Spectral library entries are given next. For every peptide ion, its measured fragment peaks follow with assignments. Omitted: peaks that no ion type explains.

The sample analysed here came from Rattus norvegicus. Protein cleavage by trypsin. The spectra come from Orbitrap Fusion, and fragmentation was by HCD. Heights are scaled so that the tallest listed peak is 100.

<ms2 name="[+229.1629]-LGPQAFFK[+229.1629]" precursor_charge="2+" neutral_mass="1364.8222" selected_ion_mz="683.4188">
<mz_values>120.080 226.118 230.170 283.140 297.155 315.259 343.254 354.177 372.281 376.276 400.276 444.224 523.344 597.393 625.388 668.430 670.413 674.903 696.424 741.450 815.498 843.493 852.484 869.511 962.564 966.561 990.561 1023.582</mz_values>
<intensity_values>7 6 100 3 5 25 26 5 2 33 22 2 24 8 14 7 21 3 14 15 7 12 4 3 3 13 5 25</intensity_values>
<ion>"imm. F" "int PQ" "tag ion" "int GPQ" "int PQA" "a1" "b1" "int GPQA" "a2" "y1" "b2" "int PQAF" "y2" "a4" "b4" "a5" "y3" "p-NH3^2+" "b5" "y4" "a6" "b6" "y5-NH3" "y5" "a7" "y6" "b7" "y7"</ion>
</ms2>
Confidence: near certain, 99%

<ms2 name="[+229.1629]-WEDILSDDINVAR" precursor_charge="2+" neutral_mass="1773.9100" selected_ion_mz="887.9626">
<mz_values>158.092 159.092 175.119 186.124 201.123 214.119 228.134 229.118 229.130 230.170 245.077 246.156 318.093 327.203 328.198 343.161 345.225 358.161 388.255 416.250 431.178 442.241 459.268 517.298 545.293 555.325 572.352 660.320 670.352 687.379 745.409 773.404 802.406 973.519 1002.521 1088.547 1115.605 1185.562 1203.572 1230.632 1316.657 1341.663 1359.674 1430.698</mz_values>
<intensity_values>8 3 40 9 9 4 10 3 11 82 3 9 12 4 5 7 6 4 16 19 10 10 8 7 18 3 79 100 4 49 5 43 6 4 14 14 38 3 50 12 4 3 12 6</intensity_values>
<ion>"y1-NH3" "imm. W" "y1" "int NV-CO" "int LS" "int NV" "int IN" "int DI" "y2-NH3" "tag ion" "int ED" "y2" "int SDD" "int INV" "y3-NH3" "int DIN" "y3" "int EDI" "a1" "b1" "int LSDD" "y4-NH3" "y4" "a2" "b2" "y5-NH3" "y5" "b3" "y6-NH3" "y6" "a4" "b4" "y7" "b6" "y9" "b7" "y10" "b8-H2O" "b8" "y11" "b9" "y12-H2O" "y12" "b10"</ion>
</ms2>
Confidence: near certain, 99%

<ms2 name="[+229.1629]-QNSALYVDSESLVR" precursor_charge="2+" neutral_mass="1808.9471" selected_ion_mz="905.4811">
<mz_values>136.076 158.092 173.128 175.119 201.123 202.082 217.082 230.170 235.144 257.161 263.138 272.161 273.119 274.187 286.103 302.135 304.114 330.234 358.229 378.167 387.272 444.277 472.272 474.303 531.309 559.304 602.346 613.315 630.341 672.368 690.378 715.431 743.425 896.968 1005.557 1067.536 1120.584 1180.620 1251.658 1336.658 1338.692 1452.731</mz_values>
<intensity_values>22 10 8 49 6 7 7 100 8 15 5 5 7 5 11 4 10 21 26 5 4 5 21 25 11 30 14 5 42 8 73 10 54 4 6 12 11 5 8 6 5 10</intensity_values>
<ion>"imm. Y" "y1-NH3" "int SL-CO" "y1" "int SL" "int NS" "int SE" "tag ion" "int YV-CO" "y2-NH3" "int YV" "int SAL" "int NSA" "y2" "int SES-H2O" "int VDS" "int SES" "a1" "b1" "int YVD" "y3" "a2" "b2" "y4" "a3" "b3" "a4" "b4-NH3" "b4" "y6-H2O" "y6" "a5" "b5" "p-NH3^2+" "b7" "y9" "b8" "y10" "y11" "b10" "y12" "y13"</ion>
</ms2>
Confidence: near certain, 99%